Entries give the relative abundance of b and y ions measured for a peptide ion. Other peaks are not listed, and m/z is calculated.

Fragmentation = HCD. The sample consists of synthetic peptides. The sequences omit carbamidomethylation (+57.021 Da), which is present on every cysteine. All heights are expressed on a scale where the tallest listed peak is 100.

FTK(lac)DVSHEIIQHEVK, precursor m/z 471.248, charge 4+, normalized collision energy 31
147.113 (100) = y1+,
717.373 (90) = y12++,
545.290 (54) = y13+++,
512.283 (50) = y4+,
246.181 (50) = y2+,
578.972 (49) = y14+++,
640.341 (41) = y5+,
610.325 (39) = y10++,
249.123 (37) = b2+,
753.425 (37) = y6+,
566.809 (35) = y9++,
449.239 (26) = b3+,
407.219 (23) = y10+++,
564.266 (22) = b4+,
444.217 (22) = b7++,
866.509 (21) = y7+,
659.859 (20) = y11++,
378.208 (16) = y9+++,
508.738 (16) = b8++,
478.584 (15) = y12+++,
817.431 (15) = y13++,
995.552 (14) = y8+,
498.280 (13) = y8++,
621.822 (12) = b10++,
433.758 (12) = y7++,
503.256 (12) = b12+++,
565.280 (11) = b9++,
750.367 (9) = b6+,
1129.552 (8) = b9+,
377.216 (8) = y6++,
663.335 (5) = b5+,
332.171 (4) = b5++,
1016.468 (4) = b8+,
188.116 (4) = y3++,
1132.611 (4) = y9+,
225.123 (3) = b3++,
1242.636 (2) = b10+,
256.645 (2) = y4++,
377.189 (1) = b9+++

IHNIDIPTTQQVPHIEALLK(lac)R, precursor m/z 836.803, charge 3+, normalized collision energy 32
251.150 (100) = b2+,
1148.679 (94) = y9+,
175.119 (77) = y1+,
902.010 (38) = y15++,
365.193 (37) = b3+,
706.388 (33) = b6+,
574.843 (30) = y9++,
803.441 (24) = b7+,
593.304 (20) = b5+,
478.277 (19) = b4+,
914.567 (18) = y7+,
1072.607 (17) = y18++,
375.235 (14) = y2+,
801.483 (12) = y6+,
631.330 (11) = b11++,
526.317 (10) = y8++,
1247.747 (9) = y10+,
1016.065 (9) = y17++,
904.489 (8) = b8+,
1261.654 (7) = b11+,
488.319 (6) = y3+,
672.440 (5) = y5+,
958.552 (4) = y16++,
1375.806 (4) = y11+,
601.403 (4) = y4+,
1129.629 (4) = y19++,
853.483 (4) = y14++,
297.156 (3) = b5++,
1803.012 (3) = y15+,
918.984 (3) = b16++,
1503.864 (3) = y12+,
1604.912 (2) = y13+,
624.377 (2) = y10++,
1705.960 (2) = y14+,
1457.775 (1) = b13+,
752.436 (1) = y12++

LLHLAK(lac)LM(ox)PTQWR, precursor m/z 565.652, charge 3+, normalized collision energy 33
687.357 (100) = y5+,
748.472 (34) = b6+,
861.556 (19) = b7+,
374.739 (18) = b6++,
364.234 (12) = b3+,
175.119 (12) = y1+,
548.355 (10) = b5+,
344.182 (9) = y5++,
590.305 (9) = y4+,
477.318 (7) = b4+,
489.257 (7) = y3+,
834.393 (7) = y6+,
361.198 (5) = y2+,
227.175 (2) = b2+,
431.281 (2) = b7++,
417.700 (2) = y6++,
947.477 (2) = y7+

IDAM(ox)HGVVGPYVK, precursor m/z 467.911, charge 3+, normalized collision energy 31
147.113 (100) = y1+,
644.821 (91) = y12++,
478.272 (40) = y9++,
818.477 (36) = y8+,
587.308 (30) = y11++,
662.387 (25) = y6+,
506.297 (24) = y4+,
551.789 (22) = y10++,
229.118 (21) = b2+,
955.536 (18) = y9+,
246.181 (16) = y2+,
253.652 (8) = y4++,
761.456 (5) = y7+,
300.155 (5) = b3+,
497.245 (3) = b10++,
740.340 (3) = b7+,
331.697 (3) = y6++,
641.271 (3) = b6+,
584.250 (1) = b5+,
321.139 (1) = b6++,
292.628 (1) = b5++,
896.429 (1) = b9+

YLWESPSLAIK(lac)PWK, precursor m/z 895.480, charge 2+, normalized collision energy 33
430.245 (100) = y3+,
1111.651 (92) = y9+,
1198.683 (61) = y10+,
630.361 (60) = y4+,
1327.726 (43) = y11+,
277.155 (32) = b2+,
147.113 (28) = y1+,
1513.805 (18) = y12+,
976.477 (18) = b8+,
814.482 (16) = y6+,
927.566 (15) = y7+,
463.234 (12) = b3+,
333.192 (12) = y2+,
1014.598 (12) = y8+,
743.445 (10) = y5+,
592.277 (7) = b4+

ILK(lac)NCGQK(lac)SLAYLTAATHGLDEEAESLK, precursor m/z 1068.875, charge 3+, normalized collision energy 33
1090.526 (100) = y10+,
427.292 (94) = b3+,
1227.585 (85) = y11+,
1571.755 (68) = y15+,
1060.031 (68) = y20++,
1328.633 (60) = y12+,
1399.670 (56) = y13+,
1470.707 (50) = y14+,
347.229 (47) = y3+,
1252.629 (46) = y23++,
147.113 (44) = y1+,
1684.839 (43) = y16+,
1160.089 (35) = y21++,
1847.902 (34) = y17+,
959.973 (32) = y18++,
614.296 (30) = y11++,
1734.909 (29) = b14+,
547.309 (28) = y5+,
805.394 (27) = y7+,
920.421 (27) = y8+,
924.455 (27) = y17++,
227.175 (27) = b2+,
1016.515 (26) = y19++,
786.381 (25) = y15++,
842.923 (22) = y16++,
541.334 (21) = b4+,
476.271 (21) = y4+,
1033.505 (18) = y9+,
1365.176 (17) = b24++,
1918.939 (16) = y18+,
676.351 (13) = y6+,
735.857 (13) = y14++,
260.197 (13) = y2+,
758.387 (11) = b6+,
700.339 (11) = y13++,
1805.947 (9) = b15+,
664.820 (8) = y12++,
1224.119 (7) = y22++,
903.477 (7) = b15++

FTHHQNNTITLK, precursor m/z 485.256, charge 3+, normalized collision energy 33
147.113 (100) = y1+,
361.245 (75) = y3+,
260.197 (69) = y2+,
575.376 (48) = y5+,
490.720 (46) = b8++,
534.793 (39) = y9++,
386.182 (39) = b3+,
1068.580 (39) = y9+,
440.196 (35) = b7++,
523.241 (35) = b4+,
603.323 (33) = y10++,
653.847 (31) = y11++,
474.329 (27) = y4+,
249.123 (25) = b2+,
689.419 (24) = y6+,
383.175 (23) = b6++,
651.300 (19) = b5+,
931.521 (19) = y8+

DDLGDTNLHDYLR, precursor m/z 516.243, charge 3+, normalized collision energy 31
602.291 (100) = y10++,
231.061 (62) = b2+,
703.352 (61) = y5+,
175.119 (41) = y1+,
566.293 (35) = y4+,
658.833 (32) = y11++,
451.266 (25) = y3+,
816.436 (25) = y6+,
352.180 (21) = y5++,
465.743 (19) = y7++,
573.781 (16) = y9++,
930.479 (14) = y7+,
408.722 (13) = y6++,
288.203 (8) = y2+,
1031.527 (6) = y8+,
344.145 (3) = b3+,
716.347 (1) = y12++,
617.241 (1) = b6+

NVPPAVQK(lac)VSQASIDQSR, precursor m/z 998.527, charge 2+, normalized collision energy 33
891.971 (100) = y16++,
1290.665 (43) = y11+,
991.480 (18) = y9+,
1291.700 (17) = b12+,
1090.549 (14) = y10+,
390.210 (12) = y3+,
1418.723 (11) = y12+,
1685.882 (9) = y15+,
175.119 (8) = y1+,
1517.792 (6) = y13+,
776.390 (6) = y7+,
214.119 (5) = b2+,
843.444 (5) = y15++,
1782.934 (5) = y16+,
705.353 (4) = y6+,
505.237 (4) = y4+,
904.448 (3) = y8+,
1588.829 (3) = y14+,
311.171 (2) = b3+,
645.836 (2) = y11++,
578.330 (2) = b6+,
906.504 (1) = b8+,
262.151 (1) = y2+,
941.505 (1) = y17++